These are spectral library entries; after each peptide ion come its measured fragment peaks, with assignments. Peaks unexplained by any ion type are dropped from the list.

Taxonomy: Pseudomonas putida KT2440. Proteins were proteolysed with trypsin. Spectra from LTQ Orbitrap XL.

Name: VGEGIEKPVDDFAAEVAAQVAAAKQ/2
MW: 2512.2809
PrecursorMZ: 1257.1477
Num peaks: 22
275.172 258 y2
346.208 105 y3
417.245 153 y4
428.251 166 a5
456.246 42 b5
488.282 295 y5
557.296 39 a6
585.286 214 b6
587.346 87 y6
713.380 365 b7
779.375 80 b15(2+)
786.452 40 y8
857.482 153 y9
1024.537 164 b10
1139.559 93 b11
1248.644 169 prec-NH3(2+)
1374.734 47 y14
1489.772 104 y15
1656.803 142 b16
1798.875 78 b18
1800.905 999 y18
2026.040 39 b20
Chance of being right: 99%

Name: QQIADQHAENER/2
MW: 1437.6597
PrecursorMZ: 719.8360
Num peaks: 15
175.118 62 y1
239.113 82 b2-H2O
240.097 123 b2-NH3
257.125 168 b2
353.183 129 b3-NH3
538.264 36 b5-H2O
591.775 35 y10(2+)
618.287 219 y5
710.832 588 prec-H2O(2+)
711.324 999 prec-NH3(2+)
755.341 181 y6
883.387 129 y7
998.419 73 y8
1069.457 239 y9
1182.547 180 y10
Chance of being right: 99%